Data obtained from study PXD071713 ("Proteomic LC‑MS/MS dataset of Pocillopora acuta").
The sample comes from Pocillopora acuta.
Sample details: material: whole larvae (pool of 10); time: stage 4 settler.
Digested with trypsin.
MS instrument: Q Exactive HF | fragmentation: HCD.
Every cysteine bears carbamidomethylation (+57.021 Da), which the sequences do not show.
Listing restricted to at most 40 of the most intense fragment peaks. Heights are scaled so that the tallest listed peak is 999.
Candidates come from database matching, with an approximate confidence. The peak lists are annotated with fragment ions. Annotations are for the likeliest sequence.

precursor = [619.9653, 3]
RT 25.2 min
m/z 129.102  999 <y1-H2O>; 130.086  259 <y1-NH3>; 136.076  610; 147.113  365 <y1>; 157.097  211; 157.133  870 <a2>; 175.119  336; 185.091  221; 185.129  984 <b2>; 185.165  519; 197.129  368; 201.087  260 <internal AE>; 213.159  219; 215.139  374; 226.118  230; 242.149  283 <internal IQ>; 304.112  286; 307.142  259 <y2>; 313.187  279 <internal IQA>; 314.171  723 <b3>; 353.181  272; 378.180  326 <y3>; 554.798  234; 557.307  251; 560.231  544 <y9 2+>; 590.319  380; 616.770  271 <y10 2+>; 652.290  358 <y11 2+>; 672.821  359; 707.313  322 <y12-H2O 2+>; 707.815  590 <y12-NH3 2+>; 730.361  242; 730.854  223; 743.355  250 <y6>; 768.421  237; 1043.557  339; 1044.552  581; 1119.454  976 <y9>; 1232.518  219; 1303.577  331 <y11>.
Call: LAEIQAISCEHEVACK
Assignment confidence: 99%
Modified residues: only the fixed ones
Formula: C77H128N22O27S2
Precursor error: -1.1 ppm
Bond coverage: 9 of 15
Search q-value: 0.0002
Residues the ladder does not order: L1-A2, I4-Q5, S8-E10, H11-V13